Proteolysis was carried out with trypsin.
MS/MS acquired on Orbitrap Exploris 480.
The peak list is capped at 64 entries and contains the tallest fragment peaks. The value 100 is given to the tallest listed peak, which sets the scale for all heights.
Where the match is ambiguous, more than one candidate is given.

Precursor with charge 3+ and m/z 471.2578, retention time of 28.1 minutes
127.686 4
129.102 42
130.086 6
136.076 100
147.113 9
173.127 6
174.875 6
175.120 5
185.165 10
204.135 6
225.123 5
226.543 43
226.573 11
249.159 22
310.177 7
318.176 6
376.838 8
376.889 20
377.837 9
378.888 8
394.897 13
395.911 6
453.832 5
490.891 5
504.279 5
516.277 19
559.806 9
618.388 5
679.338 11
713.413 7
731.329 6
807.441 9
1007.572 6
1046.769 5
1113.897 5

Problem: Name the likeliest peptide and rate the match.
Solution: YLQSIKYPTNGK
Estimated confidence: 0.99
Competing matches: none close

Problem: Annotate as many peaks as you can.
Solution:
y1 147.11
y2 204.14
y3 318.18
y5 516.28
y6 679.34
y7 807.44
y9^2+ 504.28
y1-18 129.10
y1-17 130.09
a2 249.16
Y immonium 136.08

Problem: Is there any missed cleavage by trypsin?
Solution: It contains 1, located after K6.

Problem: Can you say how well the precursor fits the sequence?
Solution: The calculated m/z is 471.2575, so the error is +0.6 ppm.

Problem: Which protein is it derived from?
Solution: Fructose-1,6-bisphosphatase (FOMPIDRAFT_1024556, S8E531, Fomitopsis schrenkii), residues 229 to 240.